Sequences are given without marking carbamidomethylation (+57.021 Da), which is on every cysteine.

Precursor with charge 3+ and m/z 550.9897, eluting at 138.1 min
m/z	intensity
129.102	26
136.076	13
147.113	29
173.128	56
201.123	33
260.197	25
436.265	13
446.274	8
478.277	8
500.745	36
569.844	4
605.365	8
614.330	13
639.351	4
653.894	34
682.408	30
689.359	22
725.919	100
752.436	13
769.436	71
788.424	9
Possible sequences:
1) LSSGPAAALRLPAGELK (prob. 0.99)
Calculated mass: 1649.9465 Da
Mass error: +0.5 ppm
Share of listed intensity explained: 75%
Bond coverage: 8 of 16
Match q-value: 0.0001
Source protein: Dihydroorotase-like protein (pyrC', Q88D29)
Position in protein: 354-370
Taxon: Pseudomonas putida
Observed mass: 1649.947 Da
Interpreted peaks: 129.102 y1-H2O, 147.113 y1, 173.128 a2, 201.123 b2, 260.197 y2, 569.844 y11++, 605.365 y12++, 653.894 y13++, 682.408 y14++, 725.919 y15++, 769.436 y16++
Further peaks fit a co-eluting peptide: GRGPVATILVQDGTLR/3 at m/z 551.65, with 446.274 y4, 689.359 y6, 752.436 b8, 788.424 y7

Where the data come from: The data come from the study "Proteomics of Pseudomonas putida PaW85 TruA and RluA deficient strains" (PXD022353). The sample was taken from Pseudomonas putida KT2440. Experimental condition: strain: PaW85 (KT2440 isogenic); material: whole cells; genotype: truA deletion; medium: M9 glucose + casamino acids; time: mid-log phase. The enzyme used for digestion was trypsin. Spectra from LTQ Orbitrap XL.